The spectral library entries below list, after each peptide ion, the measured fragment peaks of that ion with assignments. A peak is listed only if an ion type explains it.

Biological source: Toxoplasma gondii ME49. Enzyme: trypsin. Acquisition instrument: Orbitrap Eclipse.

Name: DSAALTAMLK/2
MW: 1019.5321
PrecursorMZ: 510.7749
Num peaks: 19
84.0804 14 imm. K-NH3
86.0961 100 imm. L/I
88.0392 8 a1
129.1017 18 y1-H2O
130.0858 6 y1-NH3
147.1127 12 y1
175.0712 27 a2
185.0554 29 b2-H2O
203.0658 14 b2
256.0930 35 b3-H2O
260.1974 11 y2
274.1029 15 b3
304.1323 6 internal TAM
391.2391 8 y3
462.2731 9 y4
563.3238 28 y5
676.4063 29 y6
747.4429 45 y7
818.4785 26 y8
Probability: 99%